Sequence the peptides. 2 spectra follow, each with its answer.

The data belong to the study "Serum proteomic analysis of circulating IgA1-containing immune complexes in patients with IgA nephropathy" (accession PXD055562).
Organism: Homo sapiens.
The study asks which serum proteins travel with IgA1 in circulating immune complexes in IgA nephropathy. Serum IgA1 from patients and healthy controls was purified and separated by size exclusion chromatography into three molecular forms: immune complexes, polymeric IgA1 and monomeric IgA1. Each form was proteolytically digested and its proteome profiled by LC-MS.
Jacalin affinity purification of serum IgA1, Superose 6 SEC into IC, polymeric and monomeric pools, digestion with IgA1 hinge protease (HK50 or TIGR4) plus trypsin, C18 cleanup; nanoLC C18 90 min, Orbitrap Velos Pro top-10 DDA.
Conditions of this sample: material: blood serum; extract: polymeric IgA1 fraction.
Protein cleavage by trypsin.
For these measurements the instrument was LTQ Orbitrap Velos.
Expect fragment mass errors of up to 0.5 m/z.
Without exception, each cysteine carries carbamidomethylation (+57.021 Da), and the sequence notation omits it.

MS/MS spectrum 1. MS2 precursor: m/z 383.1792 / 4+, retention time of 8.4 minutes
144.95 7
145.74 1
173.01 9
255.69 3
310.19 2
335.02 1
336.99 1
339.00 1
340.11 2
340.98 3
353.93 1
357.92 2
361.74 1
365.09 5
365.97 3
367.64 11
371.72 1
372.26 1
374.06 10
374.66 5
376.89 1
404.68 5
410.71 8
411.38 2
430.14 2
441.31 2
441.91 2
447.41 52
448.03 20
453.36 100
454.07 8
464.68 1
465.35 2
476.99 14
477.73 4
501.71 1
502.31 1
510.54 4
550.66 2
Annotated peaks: 510.54 y4 | 453.36 y12 3+ | 476.99 y13 3+ +A | 173.01 b2 +TA | 374.06 b11 3+ | 447.41 y12-H2O 3+ | 367.64 y10 3+ or y6 2+
Assignment: TAQEGDHGSHVYTK
Confidence: 85%
Competing matches: none close

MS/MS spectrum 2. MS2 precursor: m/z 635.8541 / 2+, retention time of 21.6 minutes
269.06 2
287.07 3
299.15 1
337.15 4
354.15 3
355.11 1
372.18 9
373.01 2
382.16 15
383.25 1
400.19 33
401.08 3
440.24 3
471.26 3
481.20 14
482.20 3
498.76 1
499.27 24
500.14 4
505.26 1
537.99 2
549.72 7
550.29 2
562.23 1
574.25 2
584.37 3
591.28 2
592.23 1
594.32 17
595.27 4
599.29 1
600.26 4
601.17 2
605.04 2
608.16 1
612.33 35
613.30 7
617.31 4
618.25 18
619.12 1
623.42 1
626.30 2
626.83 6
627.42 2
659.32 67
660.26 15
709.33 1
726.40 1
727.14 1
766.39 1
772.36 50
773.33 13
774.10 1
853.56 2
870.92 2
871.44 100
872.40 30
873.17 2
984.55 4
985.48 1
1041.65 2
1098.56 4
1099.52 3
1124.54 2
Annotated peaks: 772.36 y7 | 871.44 y8 +V | 400.19 b4 | 499.27 b5 +V | 1124.54 b11 | 382.16 b4-H2O | 481.20 b5-H2O | 372.18 a4 | 471.26 a5 | 626.83 p-H2O 2+ | 401.08 b4 isotope | 500.14 b5 isotope | 773.33 y7 isotope | 872.40 y8 isotope
Assignment: SAIQVPTDLAQK
Confidence: 90%
Competing matches: none close